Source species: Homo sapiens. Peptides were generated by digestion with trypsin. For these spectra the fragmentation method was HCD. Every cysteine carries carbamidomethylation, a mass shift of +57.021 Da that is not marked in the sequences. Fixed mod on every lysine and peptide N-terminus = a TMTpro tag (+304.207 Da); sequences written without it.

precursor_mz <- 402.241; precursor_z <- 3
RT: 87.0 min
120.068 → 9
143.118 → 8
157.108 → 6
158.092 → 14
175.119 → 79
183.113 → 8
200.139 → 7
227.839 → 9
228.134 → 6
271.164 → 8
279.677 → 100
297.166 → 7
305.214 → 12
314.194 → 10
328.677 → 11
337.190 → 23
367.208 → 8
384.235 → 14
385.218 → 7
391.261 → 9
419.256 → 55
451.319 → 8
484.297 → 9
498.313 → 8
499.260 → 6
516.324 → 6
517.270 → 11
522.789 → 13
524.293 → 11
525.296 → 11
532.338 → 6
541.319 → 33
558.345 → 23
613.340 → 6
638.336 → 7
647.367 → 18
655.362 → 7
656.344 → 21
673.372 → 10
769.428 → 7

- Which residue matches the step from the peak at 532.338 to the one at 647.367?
  It works out to 115.029, which fits asparagine (N) with deamidation (residue mass 115.027).

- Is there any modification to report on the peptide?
  The answer is yes: deamidation on N3.

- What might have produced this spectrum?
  {"NLN(+0.98)GGLRR": 0.98}

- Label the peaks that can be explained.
  y1-18 (157.108); y1-17 (158.092); y1 (175.119); int. GGL (228.134); y5-17(2+) (271.164); y5(2+) (279.677); whole tag (305.214); y2-17 (314.194); y6-17(2+) (328.677); y6(2+) (337.190); int. GGLR (384.235); y7-17(2+) (385.218); a1 (391.261); b1 (419.256); y4-17 (484.297); b2 (532.338); y5-17 (541.319); y5 (558.345); b3 (647.367); y6-17 (656.344); y6 (673.372); y7-17 (769.428)

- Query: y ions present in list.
  y1, y5 and y6.

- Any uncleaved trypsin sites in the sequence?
  Yes: after R7 (1 in all).

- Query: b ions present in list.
  b1, b2 and b3.